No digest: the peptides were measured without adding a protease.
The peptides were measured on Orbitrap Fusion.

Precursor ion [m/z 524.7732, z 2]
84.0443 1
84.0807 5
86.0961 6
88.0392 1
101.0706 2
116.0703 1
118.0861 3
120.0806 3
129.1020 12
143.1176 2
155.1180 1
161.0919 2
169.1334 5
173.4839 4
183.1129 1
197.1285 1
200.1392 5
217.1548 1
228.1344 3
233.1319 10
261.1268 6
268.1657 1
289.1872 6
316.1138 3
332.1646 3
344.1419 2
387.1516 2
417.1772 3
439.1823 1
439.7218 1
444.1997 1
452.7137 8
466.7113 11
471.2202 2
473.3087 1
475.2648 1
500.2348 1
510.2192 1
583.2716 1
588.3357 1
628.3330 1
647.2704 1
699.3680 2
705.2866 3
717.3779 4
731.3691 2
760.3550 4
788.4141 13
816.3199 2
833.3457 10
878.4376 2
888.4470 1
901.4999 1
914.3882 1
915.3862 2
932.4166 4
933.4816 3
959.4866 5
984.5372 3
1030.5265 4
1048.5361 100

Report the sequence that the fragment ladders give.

The 2+ precursor ion, m/z 524.7732, has neutral mass 1047.532 Da.

y series, C-terminal end first, starting from the mass of water plus a proton (19.018):
y2 161.0919: +142.0741 = maybe A + A
y3 289.1872: +128.0953 = K
y5 473.3087: +184.1215 = a gap that may be A + L/I (this step gives no order)
y6 588.3357: +115.0270 = D
y7 717.3779: +129.0422 = E
y8 788.4141: +71.0362 = A
y9 901.4999: +113.0858 = L/I
Spacing between the final y ion and MH+: 147.04 = M(+15.99)

b series, reading in from the N-terminus, initial value a proton (1.007):
b2 261.1268: +260.1195 = a gap that may be L/I + M(+15.99), or P + Y (this step gives no order)
b3 332.1646: +71.0378 = A
b? 647.2704: +315.1058 = a gap that may be E + W (this step gives no order)
b? 760.3550: +113.0846 = L/I
b? 888.4470: +128.0920 = K
b? 959.4866: +71.0396 = A
Subtracting water and the last b ion from MH+: 71.04 = A

From b 647.2704, y 473.3087 and the neutral mass: 71.03 = A

The spectrum is assigned to M[Oxidation]LAEDAIKAA, calculated mass 1047.527 Da. Caveat: nothing in these steps tells L from I.

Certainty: 99%
Peak labels: y2 +AA = 161.09 | y3 +K = 289.19 | y5 +AI = 473.31 | y6 +D = 588.34 | y7 +E = 717.38 | y8 +A = 788.41 | y9 +L = 901.50 | b2 +M[Oxidation]L = 261.13 | b3 +A = 332.16 | b6 +EDA = 647.27 | b7 +I = 760.36 | b8 +K = 888.45 | b9 +A = 959.49 | y7-H2O = 699.37 | b2-CH4SO = 197.13 | b3-CH4SO = 268.17 | b6-CH4SO = 583.27 | a2 = 233.13 | parent = 1048.54 | int(AED) = 316.11 | int(AEDA) = 387.15 | immonium E-H2O = 84.04 | immonium K-NH3 = 84.08 | immonium L/I = 86.10 | immonium D = 88.04
Apparently also in the isolation window: NLNESM[Oxidation]QVV, charge 2, m/z 525.25; its peaks: y1 = 118.09 | y2 = 217.15 | b2 = 228.13 | b4 = 471.22 | b6 = 705.29 | b7 = 833.35 | b8 = 932.42